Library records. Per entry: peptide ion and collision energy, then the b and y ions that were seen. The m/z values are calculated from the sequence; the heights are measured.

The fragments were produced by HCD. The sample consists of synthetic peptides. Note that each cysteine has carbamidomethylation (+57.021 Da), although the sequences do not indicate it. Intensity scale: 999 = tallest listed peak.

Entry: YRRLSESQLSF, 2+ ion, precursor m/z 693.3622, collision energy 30
166.086 758 y1
253.118 999 y2
320.172 87 b2
366.202 178 y3
403.219 692 b6^2
446.735 399 b7^2
476.273 266 b3
510.765 982 b8^2
567.307 822 b9^2
589.357 124 b4
610.823 948 b10^2
611.831 92 y10^2
805.432 193 b6
1066.553 126 y9

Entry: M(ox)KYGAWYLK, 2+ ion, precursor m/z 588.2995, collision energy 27
147.113 378 y1
260.197 382 y2
276.138 415 b2
423.260 199 y3
439.201 196 b3
458.705 63 b7^2
496.222 23 b4
514.782 50 y8^2
567.260 67 b5
609.340 112 y4
680.377 65 y5
737.398 496 y6
753.339 150 b6
900.461 999 y7
916.402 332 b7
1028.556 94 y8
1029.486 197 b8

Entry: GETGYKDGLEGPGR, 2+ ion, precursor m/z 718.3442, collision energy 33
175.119 102 y1
187.071 298 b2
288.119 93 b3
329.193 98 y3
345.140 145 b4
386.215 722 y4
464.746 287 y9^2
508.204 94 b5
515.257 248 y5
546.278 137 y10^2
574.788 274 y11^2
625.312 758 y12^2
628.341 85 y6
636.299 28 b6
685.363 888 y7
689.833 58 y13^2
751.326 130 b7
800.390 999 y8
808.347 18 b8
921.431 44 b9
928.485 641 y9
1050.474 63 b10
1091.548 149 y10
1107.495 20 b11
1148.569 203 y11
1249.617 107 y12
1261.570 13 b13

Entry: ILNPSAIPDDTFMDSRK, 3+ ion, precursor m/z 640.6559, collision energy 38
147.113 32 y1
195.627 11 y3^2
227.175 458 b2
303.214 29 y2
341.218 442 b3
390.246 678 y3
392.195 24 y6^2
500.232 56 y8^2
505.273 189 y4
557.745 23 y9^2
606.272 462 y10^2
636.313 250 y5
662.814 30 y11^2
783.382 190 y6
884.429 312 y7
999.456 252 y8
1114.483 153 y9
1211.536 999 y10
1324.620 49 y11
1395.657 37 y12
1482.689 10 y13

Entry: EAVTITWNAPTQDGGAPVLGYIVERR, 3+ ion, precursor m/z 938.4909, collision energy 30
175.119 76 y1
201.087 319 b2
280.169 9 y4^2
300.155 137 b3
331.220 97 y2
336.711 8 y5^2
401.203 150 b4
446.754 37 y7^2
503.296 16 y8^2
514.287 34 b5
601.356 66 y10^2
615.335 39 b6
636.875 11 y11^2
693.896 733 y13^2
751.410 112 y14^2
815.439 44 y15^2
865.963 24 y16^2
892.500 14 y7
914.489 933 y17^2
950.008 434 y18^2
986.494 26 b9
1007.029 641 y19^2
1100.069 519 y20^2
1150.593 999 y21^2
1201.705 16 y10
1207.135 228 y22^2
1257.659 253 y23^2
1307.193 38 y24^2
1386.785 136 y13

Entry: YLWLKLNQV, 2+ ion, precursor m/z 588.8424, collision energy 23
118.086 27 y1
246.145 37 y2
277.155 494 b2
360.188 26 y3
450.769 179 y7^2
463.234 156 b3
466.274 14 b7^2
473.272 23 y4
507.311 40 y8^2
530.303 98 b8^2
576.318 65 b4
601.367 168 y5
704.413 14 b5
714.451 314 y6
817.497 36 b6
900.530 999 y7
931.540 73 b7
1013.614 53 y8
1059.599 60 b8

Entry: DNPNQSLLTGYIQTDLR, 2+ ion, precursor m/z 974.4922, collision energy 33
175.119 135 y1
230.077 171 b2
288.203 720 y2
327.130 43 b3
403.230 78 y3
441.173 90 b4
504.278 133 y4
569.231 120 b5
590.322 3 y10^2
632.336 267 y5
656.263 69 b6
745.420 279 y6
754.409 30 y13^2
769.348 65 b7
811.431 13 y14^2
859.957 108 y15^2
882.432 47 b8
908.484 181 y7
965.505 801 y8
983.479 19 b9
1066.553 999 y9
1179.637 772 y10
1292.721 312 y11
1379.753 441 y12
1507.812 109 y13
1621.854 49 y14
1718.907 11 y15

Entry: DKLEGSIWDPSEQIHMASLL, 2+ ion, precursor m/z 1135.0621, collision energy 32
244.129 204 b2
357.213 312 b3
486.256 307 b4
543.277 212 b5
630.309 189 b6
671.354 608 y6
743.393 337 b7
868.418 394 b15^2
929.473 290 b8
933.938 203 b16^2
969.457 270 b17^2
1012.973 59 b18^2
1013.501 158 y18^2
1041.540 82 y9
1044.500 999 b9
1225.625 863 y11
1340.651 190 y12
1526.731 172 y13
1598.770 65 b14

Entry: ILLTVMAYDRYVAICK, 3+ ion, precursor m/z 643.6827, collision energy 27
147.113 132 y1
227.175 305 b2
307.143 118 y2
340.259 33 b3
420.228 25 y3
491.265 45 y4
594.298 18 y9^2
629.816 75 y10^2
695.336 292 y11^2
744.871 255 y12^2
753.396 16 y6
755.410 15 b13^2
795.394 384 y13^2
851.936 999 y14^2
908.478 205 y15^2
909.497 69 y7
1258.625 26 y10

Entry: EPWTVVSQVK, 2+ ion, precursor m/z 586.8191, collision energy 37
147.113 252 y1
227.103 44 b2
246.181 338 y2
374.240 121 y3
413.182 17 b3
461.272 903 y4
514.230 8 b4
522.298 22 y9^2
560.340 999 y5
659.409 648 y6
760.456 662 y7
946.536 245 y8

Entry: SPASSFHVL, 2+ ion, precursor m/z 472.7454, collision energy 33
132.102 61 y1
185.092 999 b2
231.170 237 y2
256.129 394 b3
343.161 94 b4
357.664 310 b7^2
368.229 498 y3
407.198 27 b8^2
429.229 599 y8^2
430.193 29 b5
515.298 97 y4
577.262 103 b6
602.330 219 y5
689.362 664 y6
714.321 156 b7
760.399 837 y7
857.452 61 y8

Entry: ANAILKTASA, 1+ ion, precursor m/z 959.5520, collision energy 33
177.087 24 y2
186.087 324 b2
257.124 999 b3
370.208 667 b4
477.267 234 y5
483.293 162 b5
590.351 103 y6
712.435 221 b7
783.472 75 b8

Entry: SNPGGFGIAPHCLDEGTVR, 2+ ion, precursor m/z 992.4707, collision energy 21
175.119 33 y1
202.082 28 b2
413.178 15 b5
432.257 52 y4
560.246 68 b6
561.299 172 y5
617.268 17 b7
627.798 20 y11^2
676.326 30 y6
684.340 19 y12^2
712.325 34 b14^2
712.851 47 y13^2
730.352 186 b8
786.385 54 y14^2
789.410 33 y7
801.389 254 b9
814.896 58 y15^2
891.933 999 y17^2
949.441 90 y8
1035.501 39 b11
1086.500 28 y9
1183.552 496 y10
1254.590 302 y11
1308.615 17 b13
1367.674 20 y12
1423.642 110 b14
1424.695 134 y13
1552.685 19 b15
1809.823 19 b18